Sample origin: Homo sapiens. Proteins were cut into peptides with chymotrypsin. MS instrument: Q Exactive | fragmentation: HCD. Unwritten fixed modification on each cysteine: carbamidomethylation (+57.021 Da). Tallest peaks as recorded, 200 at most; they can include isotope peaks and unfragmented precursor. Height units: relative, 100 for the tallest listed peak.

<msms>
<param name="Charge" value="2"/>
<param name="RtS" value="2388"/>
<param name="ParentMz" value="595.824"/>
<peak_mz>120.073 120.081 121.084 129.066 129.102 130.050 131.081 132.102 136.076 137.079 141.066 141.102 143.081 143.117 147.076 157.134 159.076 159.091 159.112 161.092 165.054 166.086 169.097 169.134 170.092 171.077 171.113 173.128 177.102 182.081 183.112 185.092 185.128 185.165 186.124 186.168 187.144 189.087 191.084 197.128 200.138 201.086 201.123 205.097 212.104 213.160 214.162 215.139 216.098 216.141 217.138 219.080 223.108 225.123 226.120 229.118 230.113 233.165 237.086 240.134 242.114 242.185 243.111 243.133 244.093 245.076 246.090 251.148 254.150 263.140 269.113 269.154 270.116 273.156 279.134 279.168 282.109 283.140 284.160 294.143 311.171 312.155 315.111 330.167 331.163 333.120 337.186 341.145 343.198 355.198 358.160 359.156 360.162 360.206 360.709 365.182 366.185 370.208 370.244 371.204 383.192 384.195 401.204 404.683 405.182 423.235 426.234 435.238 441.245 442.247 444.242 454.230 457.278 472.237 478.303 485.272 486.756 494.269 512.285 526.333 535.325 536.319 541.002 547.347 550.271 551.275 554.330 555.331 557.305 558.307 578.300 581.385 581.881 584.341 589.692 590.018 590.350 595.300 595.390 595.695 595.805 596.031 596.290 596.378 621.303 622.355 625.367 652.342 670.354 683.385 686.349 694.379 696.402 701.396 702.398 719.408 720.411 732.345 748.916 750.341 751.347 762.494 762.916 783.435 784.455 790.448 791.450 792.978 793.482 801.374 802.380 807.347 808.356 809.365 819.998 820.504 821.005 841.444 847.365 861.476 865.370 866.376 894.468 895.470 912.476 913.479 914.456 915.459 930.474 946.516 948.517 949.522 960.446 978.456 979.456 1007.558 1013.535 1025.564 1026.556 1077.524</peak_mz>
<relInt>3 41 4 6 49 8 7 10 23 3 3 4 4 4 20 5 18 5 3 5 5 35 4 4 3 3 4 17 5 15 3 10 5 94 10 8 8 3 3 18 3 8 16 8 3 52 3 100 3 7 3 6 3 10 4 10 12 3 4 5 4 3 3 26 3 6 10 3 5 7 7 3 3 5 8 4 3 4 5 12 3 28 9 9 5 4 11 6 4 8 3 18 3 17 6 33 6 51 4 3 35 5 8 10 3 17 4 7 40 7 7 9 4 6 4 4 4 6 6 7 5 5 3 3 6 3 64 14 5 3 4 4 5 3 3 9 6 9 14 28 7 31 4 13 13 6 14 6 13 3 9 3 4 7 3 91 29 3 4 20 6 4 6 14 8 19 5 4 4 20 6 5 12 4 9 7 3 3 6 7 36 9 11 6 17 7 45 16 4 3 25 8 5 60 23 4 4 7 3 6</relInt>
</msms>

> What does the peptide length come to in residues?
12 amino acid residues.

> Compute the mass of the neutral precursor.
That works out to 1189.633 Da: (m/z − 1.00728) × 2.

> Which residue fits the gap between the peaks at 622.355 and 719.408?
The residue matching the gap of 97.053 is proline (P), residue mass 97.053.

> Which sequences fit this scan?
EISAAPSGKAIF
Est. probability: 99%
Alternative assignments: -

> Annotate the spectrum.
immonium F at 120.081, immonium F isotope at 121.084, y1 at 166.086, int SAA-H2O at 212.104, a2 at 215.139, a2 isotope at 216.141, b2-H2O at 225.123, int SAA at 230.113, int AAP at 240.134, int PSG at 242.114, b2 at 243.133, int SGK at 273.156, y2 at 279.168, b3-H2O at 312.155, b3 at 330.167, int ISAA at 343.198, y7 2+ at 360.206, y7 2+ isotope at 360.709, int PSGK at 370.208, int GKAI at 370.244, b4-H2O at 383.192, b4-H2O isotope at 384.195, b4 at 401.204, int PSGKA at 441.245, int PSGKA isotope at 442.247, a5 at 444.242, b5-H2O at 454.230, b5 at 472.237, y4 at 478.303, y5 at 535.325, int PSGKAI at 554.330, int PSGKAI isotope at 555.331, y6 at 622.355, y7-H2O at 701.396, y7-H2O isotope at 702.398, y7 at 719.408, y7 isotope at 720.411, y8 at 790.448, y8 isotope at 791.450, b9 at 841.444, y9 at 861.476, b10-H2O at 894.468, b10-H2O isotope at 895.470, b10 at 912.476, b10 isotope at 913.479, y10 at 948.517, y10 isotope at 949.522, b11-H2O at 1007.558, b11 at 1025.564

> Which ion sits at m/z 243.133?
The m/z 243.133 peak is b2, meaning the first 2 residues (EI), charge 1+.

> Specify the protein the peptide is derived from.
tRNA (34-2'-O)-methyltransferase regulator WDR6 (WDR6, Q9NNW5), residues 466 to 477.

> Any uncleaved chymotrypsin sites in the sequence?
None.

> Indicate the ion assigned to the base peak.
m/z 215.139 is identified as a2, representing the first 2 residues (EI), charge 1+, minus CO.